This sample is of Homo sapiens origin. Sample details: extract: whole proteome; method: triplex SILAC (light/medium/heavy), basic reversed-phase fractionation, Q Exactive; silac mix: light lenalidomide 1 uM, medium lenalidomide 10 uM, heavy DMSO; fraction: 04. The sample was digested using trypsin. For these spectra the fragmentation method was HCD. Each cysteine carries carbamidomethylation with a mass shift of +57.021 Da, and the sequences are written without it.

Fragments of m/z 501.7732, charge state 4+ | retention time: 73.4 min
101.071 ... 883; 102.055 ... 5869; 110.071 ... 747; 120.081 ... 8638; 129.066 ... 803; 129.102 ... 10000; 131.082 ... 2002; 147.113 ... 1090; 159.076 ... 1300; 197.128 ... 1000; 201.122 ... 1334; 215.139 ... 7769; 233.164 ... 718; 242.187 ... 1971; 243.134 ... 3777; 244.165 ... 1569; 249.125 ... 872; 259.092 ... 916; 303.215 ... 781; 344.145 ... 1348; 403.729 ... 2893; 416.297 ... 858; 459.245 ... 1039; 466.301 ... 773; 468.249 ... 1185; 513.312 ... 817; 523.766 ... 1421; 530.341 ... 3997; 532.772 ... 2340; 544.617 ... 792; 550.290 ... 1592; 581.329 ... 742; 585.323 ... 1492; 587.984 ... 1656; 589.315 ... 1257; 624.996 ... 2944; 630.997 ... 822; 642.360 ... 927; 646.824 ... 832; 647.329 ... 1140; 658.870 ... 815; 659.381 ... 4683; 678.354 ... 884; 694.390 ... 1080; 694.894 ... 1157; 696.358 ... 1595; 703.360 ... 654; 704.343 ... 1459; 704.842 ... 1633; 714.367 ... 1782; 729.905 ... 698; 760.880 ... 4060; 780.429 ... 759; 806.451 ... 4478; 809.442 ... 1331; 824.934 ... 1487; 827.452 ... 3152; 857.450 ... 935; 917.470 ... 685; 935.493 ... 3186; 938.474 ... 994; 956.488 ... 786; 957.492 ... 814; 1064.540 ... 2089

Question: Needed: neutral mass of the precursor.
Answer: By the relation M = (m/z − 1.00728) × 4, M is 2003.064 Da.

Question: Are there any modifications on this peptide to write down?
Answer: No, nothing to report.

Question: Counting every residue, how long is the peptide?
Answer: A total of 16 residues.

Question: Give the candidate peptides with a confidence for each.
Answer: LELKLDDIEEFENIRK
Match confidence: 99%
Other candidates: none

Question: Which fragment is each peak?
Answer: y1-H2O = 129.102; immonium F = 120.081; a2 = 215.139; immonium E = 102.055; y5 = 659.381; y6 = 806.451; y12²⁺ = 760.880; y4 = 530.341; b2 = 243.134; y7 = 935.493; b7 = 827.452; y6²⁺ = 403.729; y8²⁺ = 532.772; y8 = 1064.540; int LK = 242.187; y14³⁺ = 587.984; y11²⁺ isotope = 704.842; y13³⁺ = 550.290; y13²⁺ = 824.934; y11²⁺ = 704.343; y8-H2O²⁺ = 523.766; int LDD = 344.145; b7-H2O = 809.442; y9²⁺ = 589.315; y7²⁺ = 468.249; y10²⁺ isotope = 647.329; y1 = 147.113; y7-H2O²⁺ = 459.245; y5-NH3 = 642.360; int EE = 259.092; y3 = 416.297; y10²⁺ = 646.824; y15³⁺ = 630.997; y4-NH3 = 513.312; y2 = 303.215; b4-H2O = 466.301

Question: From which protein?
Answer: Anaphase-promoting complex subunit CDC26 (CDC26, Q8NHZ8), residues 9 to 24.

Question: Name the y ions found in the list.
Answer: y1, y2, y3, y4, y5, y6, y7, y8, y9, y10, y11, y12, y13, y14 and y15.

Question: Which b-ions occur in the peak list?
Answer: b2 and b7.